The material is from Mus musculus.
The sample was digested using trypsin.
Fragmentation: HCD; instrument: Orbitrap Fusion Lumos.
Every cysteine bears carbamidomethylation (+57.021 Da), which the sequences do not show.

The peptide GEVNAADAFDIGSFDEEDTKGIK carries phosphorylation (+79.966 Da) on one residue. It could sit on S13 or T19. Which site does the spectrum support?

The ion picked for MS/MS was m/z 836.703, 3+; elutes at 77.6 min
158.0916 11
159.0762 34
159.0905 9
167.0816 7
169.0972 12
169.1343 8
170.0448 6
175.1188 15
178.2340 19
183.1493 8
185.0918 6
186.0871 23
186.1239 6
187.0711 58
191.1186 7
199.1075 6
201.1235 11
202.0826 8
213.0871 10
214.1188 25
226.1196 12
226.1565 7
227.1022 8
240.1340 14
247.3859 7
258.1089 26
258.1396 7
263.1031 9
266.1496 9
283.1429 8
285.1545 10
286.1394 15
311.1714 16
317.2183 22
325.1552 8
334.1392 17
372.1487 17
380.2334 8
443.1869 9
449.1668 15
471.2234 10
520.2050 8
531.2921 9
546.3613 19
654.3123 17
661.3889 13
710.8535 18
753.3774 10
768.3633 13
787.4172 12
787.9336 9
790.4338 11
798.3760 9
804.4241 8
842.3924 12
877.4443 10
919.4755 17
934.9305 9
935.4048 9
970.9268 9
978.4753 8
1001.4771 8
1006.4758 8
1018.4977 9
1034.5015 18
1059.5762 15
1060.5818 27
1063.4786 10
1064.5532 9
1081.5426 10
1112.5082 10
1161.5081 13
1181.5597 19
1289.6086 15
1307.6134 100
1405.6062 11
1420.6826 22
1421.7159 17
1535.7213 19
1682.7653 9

Fits S13, not T19: y5 at 546.3613, y9 at 1034.5015 and y10 at 1181.5597. S13 is the site: GEVNAADAFDIGS(ph)FDEEDTKGIK.

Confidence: 99%
What each peak is: 158.0916: internal NA-CO, 159.0762: a2, 186.0871: internal NA, 186.1239: internal KG, 187.0711: b2, 214.1188: internal VN, 258.1089: internal AAD, 263.1031: internal FD, 285.1545: internal VNA, 286.1394: b3, 317.2183: y3, 334.1392: internal DAF, 372.1487: internal NAAD, 449.1668: internal DAFD, 471.2234: b5, 546.3613: y5, 654.3123: y12-H3PO4^2, 661.3889: y6, 710.8535: y13-H3PO4^2, 768.3633: y14-H3PO4^2, 790.4338: y7, 919.4755: y8, 934.9305: y17-H3PO4^2, 1034.5015: y9, 1161.5081: y21^2, 1181.5597: y10, 1307.6134: y12-H3PO4, 1405.6062: y12, 1420.6826: y13-H3PO4, 1535.7213: y14-H3PO4